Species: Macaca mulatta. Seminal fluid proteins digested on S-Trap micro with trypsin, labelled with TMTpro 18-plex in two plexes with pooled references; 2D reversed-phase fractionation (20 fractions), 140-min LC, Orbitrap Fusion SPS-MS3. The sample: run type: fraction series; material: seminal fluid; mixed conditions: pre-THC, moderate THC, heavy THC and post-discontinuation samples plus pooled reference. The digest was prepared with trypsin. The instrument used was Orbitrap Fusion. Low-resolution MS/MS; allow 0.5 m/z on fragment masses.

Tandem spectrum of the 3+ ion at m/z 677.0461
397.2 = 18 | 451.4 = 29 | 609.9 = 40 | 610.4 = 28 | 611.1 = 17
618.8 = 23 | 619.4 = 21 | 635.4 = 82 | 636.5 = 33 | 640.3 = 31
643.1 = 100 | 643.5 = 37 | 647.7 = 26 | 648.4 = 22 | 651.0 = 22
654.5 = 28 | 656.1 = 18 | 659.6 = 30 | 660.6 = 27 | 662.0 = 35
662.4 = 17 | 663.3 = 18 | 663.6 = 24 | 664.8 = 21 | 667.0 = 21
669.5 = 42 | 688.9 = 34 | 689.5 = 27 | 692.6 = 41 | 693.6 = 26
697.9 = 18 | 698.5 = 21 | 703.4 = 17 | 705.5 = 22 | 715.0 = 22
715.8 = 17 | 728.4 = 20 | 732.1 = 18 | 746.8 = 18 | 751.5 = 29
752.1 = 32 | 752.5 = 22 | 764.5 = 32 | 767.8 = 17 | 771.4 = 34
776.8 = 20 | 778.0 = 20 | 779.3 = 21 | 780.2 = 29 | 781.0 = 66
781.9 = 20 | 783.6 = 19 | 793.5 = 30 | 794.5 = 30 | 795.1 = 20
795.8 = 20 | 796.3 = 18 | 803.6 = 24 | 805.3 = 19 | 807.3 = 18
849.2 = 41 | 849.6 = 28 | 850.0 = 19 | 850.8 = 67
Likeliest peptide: (tmtpro)-QGSVPYNSVTGPSK(tmtpro)
Conf.: probable
Competing matches: nothing close
PTMs: a TMTpro tag on the N-terminus and a TMTpro tag on K14
Chemical formula: C77[13C]14H147N19[15N]4O28
Error: +1.4 ppm
Intensity explained: 15%
Observed mass: 2028.116 Da
Order not fixed by the main ion series: Q1-V9, P12-S13
Peak assignments: y1 (451.4); y3 (635.4); y3 isotope (636.5); b10 2+ (669.5); y4 (692.6); b11 2+ (697.9); y5 (793.5)